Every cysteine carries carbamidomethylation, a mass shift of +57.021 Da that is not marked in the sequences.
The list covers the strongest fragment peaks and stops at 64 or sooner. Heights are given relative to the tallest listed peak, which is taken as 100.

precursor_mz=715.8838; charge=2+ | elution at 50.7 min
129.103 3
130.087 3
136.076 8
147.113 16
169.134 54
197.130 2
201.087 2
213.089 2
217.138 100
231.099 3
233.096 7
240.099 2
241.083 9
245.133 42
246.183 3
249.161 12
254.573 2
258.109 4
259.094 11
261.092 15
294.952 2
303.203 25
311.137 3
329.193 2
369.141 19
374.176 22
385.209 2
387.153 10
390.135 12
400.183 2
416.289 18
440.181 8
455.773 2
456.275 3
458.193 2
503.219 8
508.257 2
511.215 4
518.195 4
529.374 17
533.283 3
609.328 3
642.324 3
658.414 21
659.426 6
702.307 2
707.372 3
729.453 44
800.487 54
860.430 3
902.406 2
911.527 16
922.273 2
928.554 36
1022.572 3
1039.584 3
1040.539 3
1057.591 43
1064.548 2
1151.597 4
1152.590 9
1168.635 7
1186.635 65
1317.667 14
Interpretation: IMEEQAAELLGVK
Probability: 0.99
Mods: none
Calculated mass: 1429.7487 Da
Matched intensity: 83%
Backbone bonds with an ion: 12 of 12
Protein's organism: Homo sapiens
Precursor neutral mass: 1429.753 Da
Matched peaks: [(217.14, "a2"), (1186.64, "y11"), (800.49, "y8"), (729.45, "y7"), (1057.59, "y10"), (245.13, "b2"), (928.55, "y9"), (303.20, "y3"), (374.18, "b3"), (658.41, "y6"), (369.14, "internal EEQ-H2O"), (416.29, "y4"), (529.37, "y5"), (147.11, "y1"), (911.53, "y9-NH3"), (261.09, "internal ME"), (1317.67, "y12"), (390.14, "internal MEE"), (259.09, "internal EE"), (387.15, "internal EEQ"), (241.08, "internal EE-H2O"), (503.22, "b4"), (233.10, "internal ME-CO"), (1168.64, "y11-H2O"), (518.20, "internal MEEQ"), (258.11, "internal EQ"), (1039.58, "y10-H2O"), (130.09, "y1-NH3"), (129.10, "y1-H2O"), (707.37, "precursor-NH3++"), (246.18, "y2"), (231.10, "internal EE-CO"), (240.10, "internal EQ-H2O"), (902.41, "b8"), (702.31, "b6"), (455.77, "y9-H2O++"), (400.18, "internal EQAA"), (458.19, "internal EEQA"), (385.21, "internal AAEL"), (201.09, "internal AE")]

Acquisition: The sample under study is from Homo sapiens. MS2 fragmentation method: HCD.